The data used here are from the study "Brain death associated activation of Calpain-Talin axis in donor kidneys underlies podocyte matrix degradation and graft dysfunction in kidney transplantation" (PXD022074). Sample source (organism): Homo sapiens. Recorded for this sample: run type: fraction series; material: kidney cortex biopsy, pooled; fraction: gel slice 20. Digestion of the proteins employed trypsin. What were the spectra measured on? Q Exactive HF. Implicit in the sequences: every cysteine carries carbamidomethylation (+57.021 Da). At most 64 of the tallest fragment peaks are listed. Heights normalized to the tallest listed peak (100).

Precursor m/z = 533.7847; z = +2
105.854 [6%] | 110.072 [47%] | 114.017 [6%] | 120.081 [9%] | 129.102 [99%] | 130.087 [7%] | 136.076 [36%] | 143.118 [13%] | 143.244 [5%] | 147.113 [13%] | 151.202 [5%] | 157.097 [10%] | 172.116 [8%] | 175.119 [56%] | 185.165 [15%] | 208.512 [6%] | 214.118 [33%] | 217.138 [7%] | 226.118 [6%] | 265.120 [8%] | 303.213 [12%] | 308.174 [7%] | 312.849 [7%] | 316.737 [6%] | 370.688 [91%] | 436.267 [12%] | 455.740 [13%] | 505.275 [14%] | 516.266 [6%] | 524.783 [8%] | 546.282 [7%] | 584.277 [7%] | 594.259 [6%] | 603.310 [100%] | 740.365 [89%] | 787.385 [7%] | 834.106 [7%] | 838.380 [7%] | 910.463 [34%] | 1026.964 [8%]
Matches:
1. GVGLHGELER | 99%
Elemental formula: C45H75N15O15 | Precursor mass error: -1.7 ppm | Explained intensity: 67% | Bond coverage: 7 of 9 | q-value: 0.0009 | Protein match: Ufm1-specific protease 1 (UFSP1, Q6NVU6) | Species: Homo sapiens
Annotation: 603.310: y5; 129.102: a2; 370.688: y6++; 740.365: y6; 175.119: y1; 110.072: immonium H; 214.118: b3; 505.275: y9++; 455.740: y8++; 157.097: b2; 524.783: p-H2O++; 546.282: y4